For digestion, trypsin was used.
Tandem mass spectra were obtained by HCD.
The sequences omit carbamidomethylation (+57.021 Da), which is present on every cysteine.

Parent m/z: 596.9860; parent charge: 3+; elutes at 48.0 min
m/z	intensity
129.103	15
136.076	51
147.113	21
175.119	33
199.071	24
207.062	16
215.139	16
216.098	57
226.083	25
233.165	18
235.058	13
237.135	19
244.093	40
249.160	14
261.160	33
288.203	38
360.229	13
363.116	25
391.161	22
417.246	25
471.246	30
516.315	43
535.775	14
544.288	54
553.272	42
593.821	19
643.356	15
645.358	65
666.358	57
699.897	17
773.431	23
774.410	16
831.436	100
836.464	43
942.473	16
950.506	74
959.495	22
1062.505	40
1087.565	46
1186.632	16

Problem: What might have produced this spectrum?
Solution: NEFLVVHNGIITNYR, probability 99%

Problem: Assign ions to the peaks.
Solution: imm Y at 136.076, y1 at 175.119, internal IT at 215.139, a2 at 216.098, b2-H2O at 226.083, internal FL-CO at 233.165, internal VH at 237.135, b2 at 244.093, internal FL at 261.160, internal FLV at 360.229, b3 at 391.161, y9-NH3(2+) at 535.775, y9(2+) at 544.288, y4 at 553.272, y10(2+) at 593.821, y11(2+) at 643.356, y5 at 666.358, y12(2+) at 699.897, y13(2+) at 773.431, y7 at 836.464, y8 at 950.506, y9 at 1087.565, y10 at 1186.632

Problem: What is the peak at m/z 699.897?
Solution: m/z 699.897 represents y12(2+), namely the last 12 residues (LVVHNGIITNYR), charge 2+.

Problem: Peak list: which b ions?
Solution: b2 and b3.